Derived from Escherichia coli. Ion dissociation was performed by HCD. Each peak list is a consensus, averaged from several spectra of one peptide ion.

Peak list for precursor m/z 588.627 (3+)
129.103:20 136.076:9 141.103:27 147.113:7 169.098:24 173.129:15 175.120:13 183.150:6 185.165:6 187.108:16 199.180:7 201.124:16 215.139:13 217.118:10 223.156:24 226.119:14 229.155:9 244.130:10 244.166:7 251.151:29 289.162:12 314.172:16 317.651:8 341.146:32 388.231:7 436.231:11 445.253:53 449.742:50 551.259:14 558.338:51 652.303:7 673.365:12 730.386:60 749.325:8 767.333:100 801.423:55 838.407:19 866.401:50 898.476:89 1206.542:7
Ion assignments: 175.120 [y(1)]; 289.162 [y(3)]; 388.231 [y(4)]; 445.253 [y(5)]; 558.338 [y(6)]; 673.365 [y(7)]; 730.386 [y(8)]; 801.423 [y(9)]; 898.476 [y(10)]; 449.742 [y(10)²⁺]; 436.231 [b(4)]; 551.259 [b(5)]; 652.303 [b(6)]; 767.333 [b(7)]; 866.401 [b(8)]; 1206.542 [b(12)]; 317.651 [b(6)-H2O²⁺]; 749.325 [b(7)-H2O]; 838.407 [a(8)]; 141.103 [internal PA-CO]; 169.098 [internal PA]; 226.119 [internal PAG]; 341.146 [internal PAGD]
Putative peptide: [+57.0215]-HLGADTDVPAGDIGVGGR
Conf.: 50%
Lower-ranked matches: H[+57.0215]LGADTDVPAGDIGVGGR (25%); HLGAD[+57.0215]TDVPAGDIGVGGR (20%)
The fragments leave the site open.
Source protein: NADP-specific glutamate dehydrogenase (gdhA, P00370)
Position in protein: 157-174